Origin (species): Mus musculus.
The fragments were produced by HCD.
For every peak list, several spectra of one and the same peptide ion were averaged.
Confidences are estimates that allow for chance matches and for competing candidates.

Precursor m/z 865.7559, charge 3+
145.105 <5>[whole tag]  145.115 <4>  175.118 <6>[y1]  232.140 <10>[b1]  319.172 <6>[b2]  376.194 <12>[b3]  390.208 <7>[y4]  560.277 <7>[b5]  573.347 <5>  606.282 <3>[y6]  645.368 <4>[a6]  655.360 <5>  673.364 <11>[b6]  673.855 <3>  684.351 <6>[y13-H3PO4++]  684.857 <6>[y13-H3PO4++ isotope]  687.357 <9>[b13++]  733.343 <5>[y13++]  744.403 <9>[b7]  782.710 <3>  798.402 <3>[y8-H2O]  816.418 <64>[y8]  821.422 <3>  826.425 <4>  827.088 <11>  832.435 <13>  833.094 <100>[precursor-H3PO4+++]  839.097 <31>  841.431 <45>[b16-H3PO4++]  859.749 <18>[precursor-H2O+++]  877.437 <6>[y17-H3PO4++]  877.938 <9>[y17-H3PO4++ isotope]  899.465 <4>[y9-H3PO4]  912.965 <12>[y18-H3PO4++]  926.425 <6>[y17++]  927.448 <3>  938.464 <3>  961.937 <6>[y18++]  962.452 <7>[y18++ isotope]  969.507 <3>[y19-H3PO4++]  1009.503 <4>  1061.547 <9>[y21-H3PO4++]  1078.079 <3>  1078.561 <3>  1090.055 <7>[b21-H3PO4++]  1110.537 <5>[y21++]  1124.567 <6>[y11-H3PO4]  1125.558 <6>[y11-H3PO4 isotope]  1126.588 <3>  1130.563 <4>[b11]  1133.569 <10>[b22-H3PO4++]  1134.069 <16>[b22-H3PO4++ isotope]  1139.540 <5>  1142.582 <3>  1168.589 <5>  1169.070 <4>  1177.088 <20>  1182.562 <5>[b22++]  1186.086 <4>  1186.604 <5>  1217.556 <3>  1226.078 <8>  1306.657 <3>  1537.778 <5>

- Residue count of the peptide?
  Its length is 24 residues.

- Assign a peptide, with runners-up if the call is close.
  {"[iTRAQ4plex]-SSGPSLAGTVESRPQT[Phospho]PLSEASGR": "probable", "[iTRAQ4plex]-SSGPSLAGTVES[Phospho]RPQTPLSEASGR": "outside chance"}
Too few site-determining ions to place the modification firmly.